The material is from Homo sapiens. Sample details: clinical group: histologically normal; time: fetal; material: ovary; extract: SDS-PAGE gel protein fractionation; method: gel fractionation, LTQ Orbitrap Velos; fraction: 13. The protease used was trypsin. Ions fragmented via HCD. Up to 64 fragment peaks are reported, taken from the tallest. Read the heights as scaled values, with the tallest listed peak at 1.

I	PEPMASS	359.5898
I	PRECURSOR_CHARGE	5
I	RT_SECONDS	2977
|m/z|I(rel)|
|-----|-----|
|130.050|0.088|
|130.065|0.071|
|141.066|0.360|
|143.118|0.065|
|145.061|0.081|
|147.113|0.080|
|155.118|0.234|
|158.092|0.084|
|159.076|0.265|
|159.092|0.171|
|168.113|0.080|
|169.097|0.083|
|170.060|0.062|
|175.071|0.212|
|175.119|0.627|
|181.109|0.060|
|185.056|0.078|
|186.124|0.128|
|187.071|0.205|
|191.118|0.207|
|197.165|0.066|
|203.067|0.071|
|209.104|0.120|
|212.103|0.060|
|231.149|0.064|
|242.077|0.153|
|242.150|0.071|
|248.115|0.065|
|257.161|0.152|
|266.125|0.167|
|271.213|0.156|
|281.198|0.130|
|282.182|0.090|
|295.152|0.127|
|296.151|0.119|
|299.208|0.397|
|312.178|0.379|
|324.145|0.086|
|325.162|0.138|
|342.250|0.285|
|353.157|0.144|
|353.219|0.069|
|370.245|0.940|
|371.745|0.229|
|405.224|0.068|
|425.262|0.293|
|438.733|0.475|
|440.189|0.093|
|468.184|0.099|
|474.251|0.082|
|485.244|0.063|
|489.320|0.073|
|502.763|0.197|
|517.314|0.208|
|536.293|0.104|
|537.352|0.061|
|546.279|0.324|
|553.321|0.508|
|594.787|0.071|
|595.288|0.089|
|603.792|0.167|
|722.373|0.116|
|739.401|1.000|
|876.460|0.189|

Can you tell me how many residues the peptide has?
The peptide is 16 residues long.

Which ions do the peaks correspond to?
739.40 y5, 370.25 b4, 175.12 y1, 553.32 y4, 438.73 y6^2+, 299.21 b3, 312.18 y2, 546.28 y9^2+, 425.26 y3, 342.25 a4, 159.08 AD-CO internal, 175.07 DS-CO internal, 517.31 b5, 187.07 AD internal, 502.76 y8^2+, 876.46 y6, 159.09 imm W, 266.13 GAH internal, 603.79 y10^2+, 271.21 a3, 353.16 SGAH internal, 281.20 b3-H2O, 186.12 b2, 295.15 y2-NH3, 209.10 AH internal, 296.15 HW-CO internal, 722.37 y5-NH3, 536.29 y4-NH3, 282.18 b3-NH3, 595.29 y10-H2O^2+ 13C, 324.15 HW internal, 158.09 y1-NH3, 169.10 b2-NH3, 474.25 y7^2+, 145.06 SG internal, 168.11 b2-H2O, 185.06 DS-H2O internal, 489.32 a5, 203.07 DS internal, 594.79 y10-H2O^2+, 242.15 QL internal, 353.22 b4-NH3, 181.11 AH-CO internal

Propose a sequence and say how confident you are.
KGIAFADSGAHWQLHR, confident

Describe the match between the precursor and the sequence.
The m/z calculates to 359.5897, so the error is +0.3 ppm.